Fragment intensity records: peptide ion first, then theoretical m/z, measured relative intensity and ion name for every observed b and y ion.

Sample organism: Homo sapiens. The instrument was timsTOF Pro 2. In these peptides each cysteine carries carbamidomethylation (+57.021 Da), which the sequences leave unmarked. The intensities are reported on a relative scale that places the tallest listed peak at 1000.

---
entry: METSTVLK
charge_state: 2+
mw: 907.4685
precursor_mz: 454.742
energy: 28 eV
data:
- {mz: 260.20, intensity: 1000, assignment: "y2"}
- {mz: 359.27, intensity: 759, assignment: "y3"}
- {mz: 460.31, intensity: 438, assignment: "y4"}
- {mz: 547.34, intensity: 635, assignment: "y5"}
- {mz: 648.39, intensity: 810, assignment: "y6"}
- {mz: 762.37, intensity: 503, assignment: "b7"}
- {mz: 777.44, intensity: 671, assignment: "y7"}

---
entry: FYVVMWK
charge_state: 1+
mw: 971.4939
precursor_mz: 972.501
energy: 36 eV
data:
- {mz: 410.21, intensity: 808, assignment: "b3"}
- {mz: 509.28, intensity: 488, assignment: "b4"}
- {mz: 563.30, intensity: 660, assignment: "y4"}
- {mz: 640.32, intensity: 1000, assignment: "b5"}
- {mz: 662.37, intensity: 483, assignment: "y5"}
- {mz: 825.43, intensity: 340, assignment: "y6"}
- {mz: 826.40, intensity: 177, assignment: "b6"}

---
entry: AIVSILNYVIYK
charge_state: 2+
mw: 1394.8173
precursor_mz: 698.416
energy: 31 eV
data:
- {mz: 284.20, intensity: 649, assignment: "b3"}
- {mz: 310.18, intensity: 626, assignment: "y2"}
- {mz: 371.23, intensity: 331, assignment: "b4"}
- {mz: 423.26, intensity: 370, assignment: "y3"}
- {mz: 484.31, intensity: 445, assignment: "b5"}
- {mz: 522.33, intensity: 173, assignment: "y4"}
- {mz: 597.40, intensity: 555, assignment: "b6"}
- {mz: 685.39, intensity: 480, assignment: "y5"}
- {mz: 711.44, intensity: 437, assignment: "b7"}
- {mz: 799.43, intensity: 905, assignment: "y6"}
- {mz: 874.50, intensity: 299, assignment: "b8"}
- {mz: 912.52, intensity: 1000, assignment: "y7"}
- {mz: 1025.60, intensity: 390, assignment: "y8"}
- {mz: 1112.64, intensity: 43, assignment: "y9"}
- {mz: 1211.70, intensity: 725, assignment: "y10"}

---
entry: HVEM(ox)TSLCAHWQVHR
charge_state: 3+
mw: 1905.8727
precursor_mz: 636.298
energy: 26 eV
data:
- {mz: 366.18, intensity: 653, assignment: "b3"}
- {mz: 431.73, intensity: 750, assignment: "y6^2"}
- {mz: 539.30, intensity: 614, assignment: "y4"}
- {mz: 547.26, intensity: 841, assignment: "y8^2"}
- {mz: 591.76, intensity: 1000, assignment: "b10^2"}
- {mz: 603.80, intensity: 875, assignment: "y9^2"}
- {mz: 647.32, intensity: 477, assignment: "y10^2"}
- {mz: 697.84, intensity: 534, assignment: "y11^2"}
- {mz: 701.29, intensity: 739, assignment: "b6"}
- {mz: 725.38, intensity: 597, assignment: "y5"}
- {mz: 771.36, intensity: 733, assignment: "y12^2"}
- {mz: 798.36, intensity: 966, assignment: "b13^2"}
- {mz: 835.88, intensity: 670, assignment: "y13^2"}
- {mz: 862.44, intensity: 278, assignment: "y6"}
- {mz: 885.41, intensity: 642, assignment: "y14^2"}
- {mz: 933.48, intensity: 523, assignment: "y7"}
- {mz: 974.41, intensity: 477, assignment: "b8"}
- {mz: 1045.44, intensity: 608, assignment: "b9"}

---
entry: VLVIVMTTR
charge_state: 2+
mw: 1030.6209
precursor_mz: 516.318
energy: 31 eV
data:
- {mz: 213.16, intensity: 392, assignment: "b2"}
- {mz: 312.23, intensity: 878, assignment: "b3"}
- {mz: 425.31, intensity: 185, assignment: "b4"}
- {mz: 508.25, intensity: 799, assignment: "y4"}
- {mz: 607.32, intensity: 836, assignment: "y5"}
- {mz: 720.41, intensity: 989, assignment: "y6"}
- {mz: 819.48, intensity: 1000, assignment: "y7"}
- {mz: 932.56, intensity: 281, assignment: "y8"}